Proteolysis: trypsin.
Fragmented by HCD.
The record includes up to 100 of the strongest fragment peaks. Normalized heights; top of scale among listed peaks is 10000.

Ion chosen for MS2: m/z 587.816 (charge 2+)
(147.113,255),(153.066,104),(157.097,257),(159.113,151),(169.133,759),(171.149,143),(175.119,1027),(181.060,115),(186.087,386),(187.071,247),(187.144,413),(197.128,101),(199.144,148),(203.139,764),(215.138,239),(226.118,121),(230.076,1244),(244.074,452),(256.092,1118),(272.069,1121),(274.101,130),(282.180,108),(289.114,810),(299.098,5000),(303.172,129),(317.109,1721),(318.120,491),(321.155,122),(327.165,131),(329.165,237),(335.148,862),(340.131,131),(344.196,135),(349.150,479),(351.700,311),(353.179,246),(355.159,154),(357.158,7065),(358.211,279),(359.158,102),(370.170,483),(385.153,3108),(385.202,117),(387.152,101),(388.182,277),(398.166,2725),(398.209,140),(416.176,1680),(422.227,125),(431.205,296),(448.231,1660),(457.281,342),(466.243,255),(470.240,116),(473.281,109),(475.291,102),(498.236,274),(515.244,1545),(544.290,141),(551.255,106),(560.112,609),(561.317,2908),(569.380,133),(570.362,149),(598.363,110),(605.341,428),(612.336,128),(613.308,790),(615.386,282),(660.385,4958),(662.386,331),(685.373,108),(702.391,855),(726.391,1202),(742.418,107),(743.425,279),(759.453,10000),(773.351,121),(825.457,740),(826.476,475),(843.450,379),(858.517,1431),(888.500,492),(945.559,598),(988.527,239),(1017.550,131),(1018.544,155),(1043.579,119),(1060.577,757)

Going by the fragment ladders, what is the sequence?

Precursor m/z 587.816, charge 2+, neutral mass 1173.617 Da.

y ions: C-terminus first, starting mass water plus a proton (19.018):
y1 175.119: +156.101 = R
y2 335.148: +160.029 = C(+57.02)
y3 448.231: +113.083 = L/I
y4 561.317: +113.086 = L/I
y5 660.385: +99.068 = V
y6 759.453: +99.068 = V
y7 858.517: +99.064 = V
y8 945.559: +87.042 = S
y9 1060.577: +115.018 = D
From the end of the y ladder to the whole peptide (MH+): 114.05 = possibly N, or G + G

b series read N-terminus first; origin at a proton (1.007):
b2 230.076: +229.069 = possibly D + N (order not shown)
b3 317.109: +87.033 = S
b4 416.176: +99.067 = V
b5 515.244: +99.068 = V

From these steps alone: [gap 114.05]DSVVVLLC[Carbamidomethyl]R. Mass does not tell L from I, so L stands for either.

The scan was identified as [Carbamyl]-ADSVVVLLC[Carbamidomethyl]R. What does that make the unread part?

114.05: [Carbamyl]-A, 114.043 by calculation
Total: 1173.618 Da calculated, 1173.617 Da from the precursor.

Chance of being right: 99%
Peak labels: 175.119 y1+ | 335.148 y2+ | 448.231 y3+ | 561.317 y4+ | 660.385 y5+ | 759.453 y6+ | 858.517 y7+ | 945.559 y8+ | 473.281 y8++ | 1060.577 y9+ | 230.076 b2+ | 317.109 b3+ | 416.176 b4+ | 515.244 b5+ | 318.120 y2-NH3+ | 431.205 y3-NH3+ | 544.290 y4-NH3+ | 742.418 y6-NH3+ | 299.098 b3-H2O+ | 398.166 b4-H2O+ | 289.114 a3+ | 388.182 a4+ | 171.149 internal-VV-CO | 199.144 internal-VV